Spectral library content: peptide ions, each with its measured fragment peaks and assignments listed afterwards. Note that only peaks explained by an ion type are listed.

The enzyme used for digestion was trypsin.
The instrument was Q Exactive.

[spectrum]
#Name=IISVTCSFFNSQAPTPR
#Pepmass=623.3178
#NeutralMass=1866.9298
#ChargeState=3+
peak_mz,INTENSITY [%],assignment
175.1194,14.9,y1
199.1807,70.4,a2
227.1761,31.9,b2
255.1460,21.1,y2-NH3
270.1457,6.7,internal APT
272.1724,21.0,y2
296.1978,13.1,b3-H2O
314.2075,7.4,b3
452.2631,9.4,y4-H2O
470.2736,100.0,y4
541.3104,60.1,y5
652.3480,8.2,y6-NH3
669.3710,28.6,y6
756.4075,30.2,y7
833.4281,7.0,b8-H2O
853.4199,12.7,y8-NH3
870.4465,18.1,y8
999.5018,7.2,y9-H2O
1000.4854,9.5,y9-NH3
1017.5047,17.4,y9
P(correct): 99%

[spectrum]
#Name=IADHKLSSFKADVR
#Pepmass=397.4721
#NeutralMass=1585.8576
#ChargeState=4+
peak_mz,INTENSITY [%],assignment
157.1338,4.7,a2
175.1193,17.8,y1
201.1236,2.9,internal LS
253.0945,5.6,internal DH
257.1613,2.5,y2-NH3
266.1635,3.6,internal HK
274.1882,74.4,y2
315.1677,5.7,internal KAD
324.1312,3.6,internal ADH
389.2142,5.5,y3
452.2294,2.8,internal ADHK
460.2564,23.9,y4
565.3052,5.2,b5
588.3505,11.2,y5
735.4137,2.3,y6
909.4812,10.9,y8
1022.5721,8.5,y9
1150.6627,6.9,y10
1287.7181,41.7,y11
1402.7469,30.4,y12
1455.7759,30.1,y13-H2O
1473.7848,100.0,y13
1586.8678,40.6,prec
P(correct): 99%

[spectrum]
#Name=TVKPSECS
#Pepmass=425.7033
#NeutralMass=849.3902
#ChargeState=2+
peak_mz,INTENSITY [%],assignment
157.0972,4.7,internal PS-CO
167.0816,6.6,internal PS-H2O
173.1290,100.0,a2
183.1129,1.6,b2-H2O
185.0923,9.4,internal PS
189.0875,1.8,internal SE-CO
191.0491,3.7,y2-H2O
201.1235,19.8,b2
209.0592,21.7,y2
215.0492,2.4,internal EC-H2O
217.0824,5.0,internal SE
226.1555,9.9,internal KP
233.0594,2.1,internal EC
296.1249,11.9,internal PSE-H2O
312.6722,2.6,b6-H2O++
314.1352,13.3,internal PSE
320.0922,6.7,y3-H2O
407.1223,1.6,y4-H2O
417.1454,13.6,internal PSEC
442.2308,14.5,internal KPSE
504.1773,3.8,y5-H2O
513.3046,2.9,b5
522.1871,16.5,y5
624.3378,5.5,b6-H2O
632.2722,16.3,y6-H2O
642.3463,30.4,b6
650.2806,88.1,y6
717.3600,2.3,a7
727.3508,6.1,b7-H2O
745.3564,26.3,b7
749.3495,6.0,y7
P(correct): 99%

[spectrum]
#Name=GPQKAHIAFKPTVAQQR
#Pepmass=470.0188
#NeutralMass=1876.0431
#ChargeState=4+
peak_mz,INTENSITY [%],assignment
155.0816,1.6,b2
175.1190,3.3,y1
303.1789,1.2,y2
431.2376,2.5,y3
464.2696,1.4,y8++
465.2433,1.1,b5-NH3
502.2742,6.1,y4
591.3398,1.3,a6
601.3428,3.9,y5
619.3327,4.9,b6
629.8657,1.1,y11++
702.3917,2.7,y6
781.4265,1.2,y7-H2O
799.4434,10.9,y7
1145.6428,4.6,y10
1175.6746,1.3,b11
1594.9155,1.2,y14
1722.9774,2.2,y15
1820.0300,4.3,y16
1877.0526,100.0,prec
P(correct): 99%

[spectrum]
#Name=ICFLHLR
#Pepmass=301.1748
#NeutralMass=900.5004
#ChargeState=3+
peak_mz,INTENSITY [%],assignment
158.0925,3.2,y1-NH3
175.1191,26.3,y1
189.1059,3.2,a2
217.1006,1.4,b2
223.0901,41.0,internal CF-CO
223.1557,8.6,internal LH-CO
251.0859,11.5,internal CF
251.1508,22.1,internal LH
261.1606,1.2,y4-NH3++
271.1766,4.1,y2-NH3
288.2036,27.2,y2
364.2363,2.3,internal LHL
386.2031,1.6,y6-NH3++
398.2225,1.1,internal FLH
408.2364,7.5,y3-NH3
425.2630,100.0,y3
501.2299,2.0,internal CFLH
521.3191,2.5,y4-NH3
538.3463,78.5,y4
685.4175,22.4,y5
788.4256,79.5,y6
P(correct): 99%

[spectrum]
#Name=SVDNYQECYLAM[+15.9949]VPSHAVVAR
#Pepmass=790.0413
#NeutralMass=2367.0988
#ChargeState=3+
peak_mz,INTENSITY [%],assignment
136.0758,36.9,Imm-Y
159.1131,51.1,a2
175.1194,9.7,y1
187.1082,19.8,b2
219.0804,4.5,internal AM[+15.9949]
230.0778,12.2,internal DN
258.1093,3.9,internal QE
277.1559,6.0,internal YL
292.1306,5.1,internal YQ
302.1364,7.2,b3
345.2255,4.4,y3
393.1414,4.7,internal DNY
393.1890,5.3,internal PSHA
416.1788,5.6,b4
492.2604,7.2,internal PSHAV
515.3304,6.6,y5
562.2208,7.3,b5-NH3
579.2435,11.2,b5
591.3271,4.3,internal PSHAVV
739.4266,4.6,y7
836.4757,100.0,y8
935.5458,22.6,y9
1018.5824,12.7,y10-CH4SO
1082.5767,12.6,y10
1089.6216,16.9,y11-CH4SO
1153.6174,27.7,y11
1266.7062,13.7,y12
1429.7651,11.8,y13
1532.7727,35.1,y14
1661.8157,54.0,y15
1772.8506,22.0,y16-NH3
1789.8746,70.9,y16
1952.9390,32.6,y17
2066.9802,20.9,y18
2164.9990,4.8,y19-NH3
2182.0078,75.9,y19
P(correct): 99%